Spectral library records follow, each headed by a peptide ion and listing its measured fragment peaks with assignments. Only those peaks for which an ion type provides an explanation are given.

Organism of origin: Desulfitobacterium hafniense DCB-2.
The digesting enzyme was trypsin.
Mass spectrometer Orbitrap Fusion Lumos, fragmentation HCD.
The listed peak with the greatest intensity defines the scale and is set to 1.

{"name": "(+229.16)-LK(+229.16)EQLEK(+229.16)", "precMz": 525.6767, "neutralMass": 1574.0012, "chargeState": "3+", "msms": [[230.17, 1.000, "intact tag"], [315.26, 0.135, "a1"], [343.26, 0.182, "b1"], [376.28, 0.299, "y1"], [415.28, 0.188, "b3(2+)"], [479.31, 0.227, "b4(2+)"], [505.32, 0.256, "y2"], [520.00, 0.084, "prec-NH3(3+)"], [520.34, 0.116, "prec-NH3(3+) iso1"], [535.86, 0.082, "b5(2+)"], [600.38, 0.105, "b6(2+)"], [600.88, 0.135, "b6(2+) iso1"], [616.89, 0.166, "y6(2+)"], [618.41, 0.214, "y3"], [746.47, 0.134, "y4"], [875.51, 0.156, "y5"]]}
Match confidence: 99%

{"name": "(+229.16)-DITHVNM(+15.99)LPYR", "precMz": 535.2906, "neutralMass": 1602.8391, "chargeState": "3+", "msms": [[110.07, 0.706, "imm H"], [175.12, 0.185, "y1"], [233.13, 0.066, "int(PY-CO)"], [261.13, 0.048, "int(PY)"], [321.16, 0.054, "y2-NH3"], [339.70, 0.110, "b4-H2O(2+)"], [345.20, 0.231, "b1"], [348.70, 0.384, "b4(2+)"], [398.24, 0.072, "b5(2+)"], [418.21, 0.250, "y3-NH3"], [430.29, 0.100, "a2"], [435.24, 0.316, "y3"], [455.26, 0.184, "b6(2+)"], [458.29, 0.301, "b2"], [528.78, 0.061, "b7(2+)"], [531.34, 0.085, "a3"], [541.32, 0.275, "b3-H2O"], [548.32, 0.141, "y4"], [559.33, 1.000, "b3"], [631.36, 0.177, "y5-CH4SO"], [668.40, 0.099, "a4"], [678.38, 0.040, "b4-H2O"], [696.40, 0.226, "b4"], [745.41, 0.563, "y6-CH4SO"], [809.41, 0.098, "y6"], [844.48, 0.213, "y7-CH4SO"]]}
Match confidence: 99%

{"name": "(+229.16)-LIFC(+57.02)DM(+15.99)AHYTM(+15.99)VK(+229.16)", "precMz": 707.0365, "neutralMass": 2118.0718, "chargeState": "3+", "msms": [[110.07, 1.000, "imm H"], [181.11, 0.091, "int(AH-CO)"], [209.10, 0.071, "int(AH)"], [230.17, 0.457, "intact tag"], [273.14, 0.124, "int(HY-CO)"], [276.07, 0.067, "int(C(+57.02)D)"], [301.13, 0.146, "int(HY)"], [315.26, 0.116, "a1"], [343.26, 0.289, "b1"], [376.28, 0.404, "y1"], [428.35, 0.065, "a2"], [456.34, 0.430, "b2"], [475.35, 0.286, "y2"], [558.38, 0.367, "y3-CH4SO"], [603.41, 0.296, "b3"], [622.38, 0.064, "y3"], [659.43, 0.746, "y4-CH4SO"], [723.43, 0.170, "y4"], [763.44, 0.100, "b4"], [822.50, 0.605, "y5-CH4SO"], [850.48, 0.074, "a5"], [878.47, 0.812, "b5"], [886.50, 0.134, "y5"], [959.56, 0.093, "y6-CH4SO"], [961.51, 0.336, "b6-CH4SO"], [1025.51, 0.131, "b6"], [1032.54, 0.570, "b7-CH4SO"], [1068.55, 0.065, "a7"], [1096.54, 0.221, "b7"]]}
Match confidence: 99%